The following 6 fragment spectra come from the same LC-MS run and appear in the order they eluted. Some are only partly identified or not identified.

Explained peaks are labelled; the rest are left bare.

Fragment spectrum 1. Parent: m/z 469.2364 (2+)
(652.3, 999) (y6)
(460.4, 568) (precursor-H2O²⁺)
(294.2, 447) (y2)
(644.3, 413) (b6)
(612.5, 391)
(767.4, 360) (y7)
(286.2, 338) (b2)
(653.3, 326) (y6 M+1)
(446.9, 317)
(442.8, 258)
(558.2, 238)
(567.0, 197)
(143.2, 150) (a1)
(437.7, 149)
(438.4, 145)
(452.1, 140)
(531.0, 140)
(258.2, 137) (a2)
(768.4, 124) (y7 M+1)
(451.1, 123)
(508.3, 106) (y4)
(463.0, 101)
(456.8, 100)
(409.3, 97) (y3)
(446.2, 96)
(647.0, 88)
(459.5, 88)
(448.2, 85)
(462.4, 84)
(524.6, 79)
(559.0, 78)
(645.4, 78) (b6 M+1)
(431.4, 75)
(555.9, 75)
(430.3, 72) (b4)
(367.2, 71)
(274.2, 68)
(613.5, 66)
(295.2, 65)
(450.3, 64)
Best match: (+57.02)-LDGSVDFK (prob. 0.60)

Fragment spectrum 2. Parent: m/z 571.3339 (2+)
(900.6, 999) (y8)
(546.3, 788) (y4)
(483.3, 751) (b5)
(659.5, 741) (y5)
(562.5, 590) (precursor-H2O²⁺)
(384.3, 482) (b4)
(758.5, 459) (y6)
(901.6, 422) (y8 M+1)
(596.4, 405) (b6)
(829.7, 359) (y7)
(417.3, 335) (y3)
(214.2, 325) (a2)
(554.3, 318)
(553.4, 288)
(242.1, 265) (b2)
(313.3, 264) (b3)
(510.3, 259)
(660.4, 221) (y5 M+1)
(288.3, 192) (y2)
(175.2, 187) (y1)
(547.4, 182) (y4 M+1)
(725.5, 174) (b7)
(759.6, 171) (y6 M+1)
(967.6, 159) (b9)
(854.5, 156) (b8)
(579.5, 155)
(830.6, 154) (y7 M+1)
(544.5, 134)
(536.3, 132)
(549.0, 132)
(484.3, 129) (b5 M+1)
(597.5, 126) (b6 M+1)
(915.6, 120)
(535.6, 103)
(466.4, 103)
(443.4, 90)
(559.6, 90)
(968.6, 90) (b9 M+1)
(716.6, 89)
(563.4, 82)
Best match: (+57.02)-ALAAVLEELR (prob. 0.70)

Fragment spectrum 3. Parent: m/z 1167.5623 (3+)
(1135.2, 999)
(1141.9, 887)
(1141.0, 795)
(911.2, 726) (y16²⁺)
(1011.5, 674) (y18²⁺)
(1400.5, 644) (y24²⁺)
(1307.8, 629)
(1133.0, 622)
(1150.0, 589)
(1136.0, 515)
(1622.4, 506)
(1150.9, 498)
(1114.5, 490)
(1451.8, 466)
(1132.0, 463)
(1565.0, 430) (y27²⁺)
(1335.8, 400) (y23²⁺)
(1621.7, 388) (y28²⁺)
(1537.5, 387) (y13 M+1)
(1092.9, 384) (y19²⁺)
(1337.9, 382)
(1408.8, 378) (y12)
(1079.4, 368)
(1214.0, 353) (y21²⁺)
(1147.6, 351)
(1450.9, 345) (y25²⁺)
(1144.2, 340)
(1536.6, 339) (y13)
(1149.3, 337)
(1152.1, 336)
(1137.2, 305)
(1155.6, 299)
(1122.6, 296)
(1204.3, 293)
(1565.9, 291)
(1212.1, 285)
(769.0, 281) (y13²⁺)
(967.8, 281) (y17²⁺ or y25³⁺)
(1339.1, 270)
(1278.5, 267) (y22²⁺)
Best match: (+57.02)-TTIDLTEDENQYSIGNLKPDTEYEVSLISR (prob. 0.30)

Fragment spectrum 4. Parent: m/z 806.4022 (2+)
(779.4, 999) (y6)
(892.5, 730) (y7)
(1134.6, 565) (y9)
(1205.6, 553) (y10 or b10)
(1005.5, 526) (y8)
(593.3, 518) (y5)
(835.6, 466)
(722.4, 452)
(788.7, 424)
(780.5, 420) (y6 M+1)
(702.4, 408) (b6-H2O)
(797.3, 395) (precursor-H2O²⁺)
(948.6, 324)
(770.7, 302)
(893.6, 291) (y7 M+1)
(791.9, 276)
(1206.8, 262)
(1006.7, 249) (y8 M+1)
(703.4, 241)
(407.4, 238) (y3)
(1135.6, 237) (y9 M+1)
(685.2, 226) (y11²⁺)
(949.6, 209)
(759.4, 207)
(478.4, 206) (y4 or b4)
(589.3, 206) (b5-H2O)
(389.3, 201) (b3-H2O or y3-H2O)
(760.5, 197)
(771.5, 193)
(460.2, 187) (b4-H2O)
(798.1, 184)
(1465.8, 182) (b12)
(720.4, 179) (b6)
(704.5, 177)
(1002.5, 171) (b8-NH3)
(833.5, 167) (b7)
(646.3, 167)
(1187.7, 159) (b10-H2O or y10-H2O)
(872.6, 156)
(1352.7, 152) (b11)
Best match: ENYAELLE(+57.02)DAFLK (prob. 0.70)

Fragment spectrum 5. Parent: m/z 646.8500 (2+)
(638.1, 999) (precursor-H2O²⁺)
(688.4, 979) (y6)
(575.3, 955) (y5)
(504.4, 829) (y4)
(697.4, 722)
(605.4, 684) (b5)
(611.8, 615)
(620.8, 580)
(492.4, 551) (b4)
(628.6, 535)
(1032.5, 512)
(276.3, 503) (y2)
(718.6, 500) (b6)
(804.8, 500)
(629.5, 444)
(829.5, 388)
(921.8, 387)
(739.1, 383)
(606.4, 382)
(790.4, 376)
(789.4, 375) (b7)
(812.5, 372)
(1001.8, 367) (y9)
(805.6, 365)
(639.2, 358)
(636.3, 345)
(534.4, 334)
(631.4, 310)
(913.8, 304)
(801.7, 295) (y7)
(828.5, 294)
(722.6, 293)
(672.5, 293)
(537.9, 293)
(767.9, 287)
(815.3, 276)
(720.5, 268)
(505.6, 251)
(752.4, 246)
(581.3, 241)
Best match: (+57.02)-SFEALLADLTR (prob. 0.70)

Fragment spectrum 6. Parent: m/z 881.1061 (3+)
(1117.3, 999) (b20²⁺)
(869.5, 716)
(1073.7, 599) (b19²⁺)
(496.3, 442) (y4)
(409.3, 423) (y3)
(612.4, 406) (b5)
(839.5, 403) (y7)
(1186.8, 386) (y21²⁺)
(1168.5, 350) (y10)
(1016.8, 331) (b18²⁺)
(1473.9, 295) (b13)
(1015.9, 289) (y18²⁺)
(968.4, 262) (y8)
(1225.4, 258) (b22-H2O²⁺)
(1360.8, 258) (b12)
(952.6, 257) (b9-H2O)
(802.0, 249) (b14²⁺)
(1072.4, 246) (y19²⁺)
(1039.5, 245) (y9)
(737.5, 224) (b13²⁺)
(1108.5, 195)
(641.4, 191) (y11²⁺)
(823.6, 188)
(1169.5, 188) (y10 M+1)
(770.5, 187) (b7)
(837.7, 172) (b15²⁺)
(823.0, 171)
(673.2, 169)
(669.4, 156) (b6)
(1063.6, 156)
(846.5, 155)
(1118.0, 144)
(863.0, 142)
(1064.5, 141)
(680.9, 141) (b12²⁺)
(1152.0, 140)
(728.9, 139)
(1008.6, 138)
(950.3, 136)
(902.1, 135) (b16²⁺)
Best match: (+57.02)-VLTQIGTSIQDFIEAEDDLSSFR (prob. 0.65)

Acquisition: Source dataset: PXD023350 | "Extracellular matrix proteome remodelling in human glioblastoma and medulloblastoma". The sample under study is from Homo sapiens. The study compares the extracellular matrix proteome of decellularized medulloblastoma and glioblastoma tumor samples with each other and with decellularized normal brain tissue from the matching sites. Label-free proteomics identified differentially abundant matrix proteins, which were then validated on tissue arrays and public expression datasets. Sample details: material: brain tissue; extract: decellularized extracellular matrix. Proteolytic enzyme: trypsin. MS2 spectra: CID, acquired on LTQ Orbitrap Velos. Expect fragment mass errors of up to 0.5 m/z.